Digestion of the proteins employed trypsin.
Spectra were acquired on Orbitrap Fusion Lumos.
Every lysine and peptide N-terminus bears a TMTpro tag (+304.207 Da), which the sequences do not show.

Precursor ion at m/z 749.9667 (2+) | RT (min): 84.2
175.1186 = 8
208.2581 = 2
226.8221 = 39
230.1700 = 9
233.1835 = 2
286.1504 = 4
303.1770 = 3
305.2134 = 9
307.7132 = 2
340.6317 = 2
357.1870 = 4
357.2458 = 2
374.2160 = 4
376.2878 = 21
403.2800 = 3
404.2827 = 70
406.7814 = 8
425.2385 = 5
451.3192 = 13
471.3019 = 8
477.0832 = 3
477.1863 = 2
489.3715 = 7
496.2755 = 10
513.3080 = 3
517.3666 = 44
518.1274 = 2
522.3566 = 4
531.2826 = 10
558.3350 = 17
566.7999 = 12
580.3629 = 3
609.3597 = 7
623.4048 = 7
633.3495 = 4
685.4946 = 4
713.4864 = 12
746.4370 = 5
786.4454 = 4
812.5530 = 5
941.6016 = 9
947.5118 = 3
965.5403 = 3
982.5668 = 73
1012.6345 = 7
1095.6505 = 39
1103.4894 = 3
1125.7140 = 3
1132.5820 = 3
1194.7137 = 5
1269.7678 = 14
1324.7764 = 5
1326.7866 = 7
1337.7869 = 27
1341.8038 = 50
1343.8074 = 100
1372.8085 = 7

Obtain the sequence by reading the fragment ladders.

Neutral precursor mass: 1497.919 Da, from m/z 749.9667 at charge 2+.

y ladder, read from the C-terminal end, beginning with water plus a proton (19.018):
y1 175.1186: +156.1008 = R
y2 303.1770: +128.0584 = Q
y3 374.2160: +71.0390 = A
y5 558.3350: +184.1190 = a gap that fits A + L/I (order open)
y7 786.4454: +228.1104 = a gap that fits D + L/I, or E + V, or M + P (order open)
y9 982.5668: +196.1214 = a gap that fits P + V (order open)
y10 1095.6505: +113.0837 = L/I
Last y ion to whole peptide (MH+): 403.28 = V with the terminal +304.21

b ions in order from the N-terminus, measured from a proton (1.007):
b1 404.2827: +403.2754 = V with the terminal +304.21
b2 517.3666: +113.0839 = L/I
b4 713.4864: +196.1198 = a gap that fits P + V (order open)
b5 812.5530: +99.0666 = V
b6 941.6016: +129.0486 = E
b7 1012.6345: +71.0329 = A
b8 1125.7140: +113.0795 = L/I
How far from the last b ion to MH+ minus water? 355.20 = a gap, left open

What the steps support is VL[196.1198]VEALAQR; they leave the rest open. L = Leu or Ile.

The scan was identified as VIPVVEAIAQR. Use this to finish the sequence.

- PV: calculated 196.121, observed 196.1198
Its calculated mass is 1497.920 Da, and the precursor gives 1497.919.

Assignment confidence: 99%
Peak annotations: 175.1186: y1, 286.1504: y2-17, 303.1770: y2, 305.2134: intact tag, 357.1870: y3-17, 374.2160: y3, 376.2878: a1, 404.2827: b1, 425.2385: int. PVVE, 489.3715: a2, 496.2755: int. PVVEA, 517.3666: b2, 558.3350: y5, 609.3597: int. PVVEAI, 685.4946: a4, 713.4864: b4, 786.4454: y7, 812.5530: b5, 941.6016: b6, 965.5403: y9-17, 982.5668: y9, 1012.6345: b7, 1095.6505: y10, 1125.7140: b8